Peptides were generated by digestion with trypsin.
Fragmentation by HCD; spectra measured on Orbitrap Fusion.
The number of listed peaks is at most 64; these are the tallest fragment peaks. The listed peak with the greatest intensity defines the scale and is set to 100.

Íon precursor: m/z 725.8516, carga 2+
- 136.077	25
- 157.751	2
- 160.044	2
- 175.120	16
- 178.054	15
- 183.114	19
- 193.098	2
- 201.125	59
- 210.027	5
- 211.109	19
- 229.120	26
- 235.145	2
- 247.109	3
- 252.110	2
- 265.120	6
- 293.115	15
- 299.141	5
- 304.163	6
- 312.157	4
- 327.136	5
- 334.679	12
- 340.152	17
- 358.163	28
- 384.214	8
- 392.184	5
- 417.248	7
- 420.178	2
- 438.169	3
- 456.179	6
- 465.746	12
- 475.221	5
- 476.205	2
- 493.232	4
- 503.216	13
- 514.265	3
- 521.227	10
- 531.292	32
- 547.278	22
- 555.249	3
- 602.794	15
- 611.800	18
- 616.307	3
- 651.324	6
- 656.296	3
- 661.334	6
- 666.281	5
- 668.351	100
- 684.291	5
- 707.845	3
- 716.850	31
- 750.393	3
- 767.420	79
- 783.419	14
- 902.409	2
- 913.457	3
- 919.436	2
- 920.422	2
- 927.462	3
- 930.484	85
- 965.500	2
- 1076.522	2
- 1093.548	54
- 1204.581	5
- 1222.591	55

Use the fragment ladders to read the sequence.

In neutral form, the 2+ precursor at m/z 725.8516 has a mass of 1449.689 Da.

The y series goes from the C-terminus, and its starting value is water plus a proton (19.018):
y1 175.120: +156.102 = R
y2 304.163: +129.043 = E
y3 417.248: +113.085 = L/I
y4 531.292: +114.044 = N
y5 668.351: +137.059 = H
y6 767.420: +99.069 = V
y7 930.484: +163.064 = Y
y8 1093.548: +163.064 = Y
y9 1222.591: +129.043 = E
Remainder from the last y ion to MH+: 228.10 = perhaps D + L/I, or E + V, or M + P, or N + N (order unknown)

We read the b series from the N-terminus, starting from a proton (1.007):
b2 229.120: +228.113 = perhaps D + L/I, or E + V, or M + P (order unknown)
b3 358.163: +129.043 = E
b4 521.227: +163.064 = Y
b5 684.291: +163.064 = Y
b7 920.422: +236.131 = perhaps H + V (order unknown)

Result: <gap 228.113>EYYVHNLER, incomplete where a mass is shown. Any L could be I.

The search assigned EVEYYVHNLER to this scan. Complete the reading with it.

The gap of 228.113 is EV, calculated 228.111.
Total: 1449.689 Da calculated, 1449.689 Da from the precursor.

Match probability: 99%
Identified fragments: 136.077 = imm. Y, 175.120 = y1, 201.125 = a2, 211.109 = b2-H2O, 229.120 = b2, 252.110 = int. HN, 265.120 = int. EY-CO, 293.115 = int. EY, 299.141 = int. YY-CO, 304.163 = y2, 327.136 = int. YY, 334.679 = y5++, 340.152 = b3-H2O, 358.163 = b3, 384.214 = y6++, 392.184 = int. VEY, 417.248 = y3, 438.169 = int. EYY-H2O, 456.179 = int. EYY, 465.746 = y7++, 493.232 = a4, 503.216 = b4-H2O, 514.265 = y4-NH3, 521.227 = b4, 531.292 = y4, 547.278 = y8++, 555.249 = int. VEYY, 602.794 = y9-H2O++, 611.800 = y9++, 651.324 = y5-NH3, 656.296 = a5, 661.334 = y10++, 666.281 = b5-H2O, 668.351 = y5, 684.291 = b5, 716.850 = p-H2O++, 750.393 = y6-NH3, 767.420 = y6, 902.409 = b7-H2O, 913.457 = y7-NH3, 920.422 = b7, 930.484 = y7, 1076.522 = y8-NH3, 1093.548 = y8, 1204.581 = y9-H2O, 1222.591 = y9